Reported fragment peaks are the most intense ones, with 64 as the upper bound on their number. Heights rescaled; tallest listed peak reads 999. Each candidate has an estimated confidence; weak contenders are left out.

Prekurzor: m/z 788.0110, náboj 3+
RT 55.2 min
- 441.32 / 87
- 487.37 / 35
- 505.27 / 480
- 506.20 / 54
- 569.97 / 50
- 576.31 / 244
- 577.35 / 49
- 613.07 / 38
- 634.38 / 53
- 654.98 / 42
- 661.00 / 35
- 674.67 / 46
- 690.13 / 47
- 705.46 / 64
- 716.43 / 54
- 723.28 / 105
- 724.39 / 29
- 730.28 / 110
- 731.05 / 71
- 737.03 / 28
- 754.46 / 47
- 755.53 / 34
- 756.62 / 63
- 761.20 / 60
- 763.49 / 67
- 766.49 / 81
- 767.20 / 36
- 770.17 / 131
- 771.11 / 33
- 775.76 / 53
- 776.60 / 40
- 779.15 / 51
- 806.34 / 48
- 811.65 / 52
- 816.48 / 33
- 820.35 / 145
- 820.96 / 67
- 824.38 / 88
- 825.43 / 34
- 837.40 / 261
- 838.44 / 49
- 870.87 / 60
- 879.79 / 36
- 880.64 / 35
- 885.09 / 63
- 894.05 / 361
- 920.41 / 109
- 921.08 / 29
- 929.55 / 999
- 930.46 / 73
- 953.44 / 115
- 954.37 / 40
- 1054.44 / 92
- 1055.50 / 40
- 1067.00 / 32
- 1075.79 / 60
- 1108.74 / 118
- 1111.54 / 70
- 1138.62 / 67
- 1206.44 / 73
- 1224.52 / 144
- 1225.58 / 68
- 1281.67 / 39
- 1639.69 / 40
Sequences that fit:
1) VLEDM[+15.9949]GYETGLGDEGGFAPNM[+15.9949]K (near certain, 99%)
Elemental formula: C100H152N24O38S2; Calculated monoisotopic mass: 2361.0141 Da; Precursor error: -1.2 ppm; Intensity explained: 69%; Bonds covered: 10 of 21; Residues the ladder does not order: V1-Y7, E8-T9, D13-E14, P19-M21
Identified fragments: 505.27 = y4; 576.31 = y5; 723.28 = y6; 837.40 = y8; 1138.62 = y11; 569.97 = y11^2; 654.98 = y13^2; 770.17 = y15^2; 824.38 = b7; 1054.44 = b9; 1111.54 = b10; 1224.52 = b11; 1281.67 = b12; 1639.69 = b16; 894.05 = b17^2; 929.55 = b18^2; 1108.74 = b21^2; 806.34 = b7-H2O; 754.46 = b14-H2O^2; 920.41 = b18-H2O^2; 820.35 = b16^2 or y8-NH3; 953.44 = b8 or y18^2; 506.20 = y4 isotope; 577.35 = y5 isotope; 724.39 = y6 isotope; 825.43 = b7 isotope; 838.44 = y8 isotope; 1055.50 = b9 isotope; 1225.58 = b11 isotope

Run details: The enzyme used for digestion was trypsin. Precursors were fragmented using CID; instrument: LTQ Orbitrap Velos. Fragment m/z values are accurate only to about 0.5.